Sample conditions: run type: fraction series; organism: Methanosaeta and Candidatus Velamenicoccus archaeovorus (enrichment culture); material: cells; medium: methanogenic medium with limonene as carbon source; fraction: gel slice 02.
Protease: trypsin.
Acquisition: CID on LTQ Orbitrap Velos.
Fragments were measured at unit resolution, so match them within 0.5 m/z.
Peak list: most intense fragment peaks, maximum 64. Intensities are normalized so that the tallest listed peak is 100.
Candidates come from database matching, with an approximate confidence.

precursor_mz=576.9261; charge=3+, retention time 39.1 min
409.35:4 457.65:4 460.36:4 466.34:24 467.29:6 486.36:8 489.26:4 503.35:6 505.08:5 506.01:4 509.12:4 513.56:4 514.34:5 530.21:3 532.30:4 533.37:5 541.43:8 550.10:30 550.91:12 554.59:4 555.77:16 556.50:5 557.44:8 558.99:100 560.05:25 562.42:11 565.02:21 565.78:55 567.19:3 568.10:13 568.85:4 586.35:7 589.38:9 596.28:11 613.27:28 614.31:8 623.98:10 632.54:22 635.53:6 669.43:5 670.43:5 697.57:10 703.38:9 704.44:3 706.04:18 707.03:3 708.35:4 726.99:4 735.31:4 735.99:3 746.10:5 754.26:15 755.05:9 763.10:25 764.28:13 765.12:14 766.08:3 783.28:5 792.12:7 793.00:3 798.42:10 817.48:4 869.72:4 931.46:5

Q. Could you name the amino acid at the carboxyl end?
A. That is lysine (K).

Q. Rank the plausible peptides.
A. GFNFM(+15.99)GQNNNEEALK
Chance of being right: 0.99
Other possibilities: n/a

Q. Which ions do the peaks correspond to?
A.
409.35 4 y7++
457.65 4 ?
460.36 4 y4+
466.34 24 b4+ or y8++
467.29 6 ?
486.36 8 ?
489.26 4 ?
503.35 6 ?
505.08 5 ?
506.01 4 ?
509.12 4 ?
513.56 4 ?
514.34 5 ?
530.21 3 ?
532.30 4 ?
533.37 5 ?
541.43 8 ?
550.10 30 ?
550.91 12 ?
554.59 4 ?
555.77 16 ?
556.50 5 ?
557.44 8 ?
558.99 100 y10++
560.05 25 ?
562.42 11 ?
565.02 21 ?
565.78 55 ?
567.19 3 ?
568.10 13 ?
568.85 4 ?
586.35 7 ?
589.38 9 y5+
596.28 11 b5-NH3+
613.27 28 b5+
614.31 8 b5+ isotope
623.98 10 ?
632.54 22 y11++
635.53 6 ?
669.43 5 ?
670.43 5 b6+
697.57 10 ?
703.38 9 y6+
704.44 3 y6+ isotope
706.04 18 y12++
707.03 3 ?
708.35 4 ?
726.99 4 ?
735.31 4 ?
735.99 3 ?
746.10 5 ?
754.26 15 ?
755.05 9 ?
763.10 25 y13++
764.28 13 ?
765.12 14 ?
766.08 3 ?
783.28 5 ?
792.12 7 ?
793.00 3 ?
798.42 10 b7+
817.48 4 y7+
869.72 4 ?
931.46 5 y8+

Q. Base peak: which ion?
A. m/z: 558.99 | Ion: y10++ | Description: the last 10 residues (GQNNNEEALK), charge 2+

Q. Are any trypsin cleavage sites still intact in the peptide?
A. No missed cleavages.